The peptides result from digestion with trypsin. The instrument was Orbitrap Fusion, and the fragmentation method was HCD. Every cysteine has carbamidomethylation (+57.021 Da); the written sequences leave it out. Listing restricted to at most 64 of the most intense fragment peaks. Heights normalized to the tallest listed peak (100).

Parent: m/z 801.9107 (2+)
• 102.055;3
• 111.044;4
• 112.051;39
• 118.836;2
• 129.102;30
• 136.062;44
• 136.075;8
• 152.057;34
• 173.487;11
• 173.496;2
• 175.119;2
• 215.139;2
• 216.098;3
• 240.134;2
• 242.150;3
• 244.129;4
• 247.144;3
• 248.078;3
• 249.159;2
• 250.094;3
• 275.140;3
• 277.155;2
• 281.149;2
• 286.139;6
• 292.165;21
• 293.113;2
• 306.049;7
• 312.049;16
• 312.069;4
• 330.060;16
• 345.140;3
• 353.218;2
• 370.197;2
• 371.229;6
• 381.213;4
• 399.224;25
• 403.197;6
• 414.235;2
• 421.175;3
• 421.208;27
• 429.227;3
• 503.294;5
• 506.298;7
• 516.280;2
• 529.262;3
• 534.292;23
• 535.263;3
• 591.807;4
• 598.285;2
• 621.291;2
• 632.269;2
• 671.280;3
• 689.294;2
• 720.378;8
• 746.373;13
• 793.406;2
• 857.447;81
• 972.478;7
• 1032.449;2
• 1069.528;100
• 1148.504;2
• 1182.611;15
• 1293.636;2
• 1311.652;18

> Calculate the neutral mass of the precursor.
1601.807 Da, calculated as (m/z − 1.00728) × 2.

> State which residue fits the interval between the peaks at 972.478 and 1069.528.
The observed gap, 97.050, agrees with the residue mass of proline (P), 97.053.

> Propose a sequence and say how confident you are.
YKELPDPQESIQR
Certainty: 99%

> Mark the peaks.
immonium E 102.055
immonium Y 136.075
y_1 175.119
internal IQ 242.150
b_2-NH3 275.140
b_2 292.165
internal QES 345.140
internal KEL-H2O 353.218
internal KEL 371.229
b_3-H2O 403.197
b_3 421.208
y_7^2+ 429.227
y_4 503.294
a_4 506.298
b_4-H2O 516.280
b_4 534.292
y_9^2+ 535.263
y_10^2+ 591.807
y_12^2+ 720.378
b_6 746.373
y_7 857.447
y_8 972.478
y_9 1069.528
y_10 1182.611
y_11-H2O 1293.636
y_11 1311.652

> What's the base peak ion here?
Identity of m/z 1069.528: y_9 - the last 9 residues (PDPQESIQR), charge 1+.

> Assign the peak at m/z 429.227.
The ion y_7^2+ gives the peak at m/z 429.227; it corresponds to the last 7 residues (PQESIQR), charge 2+.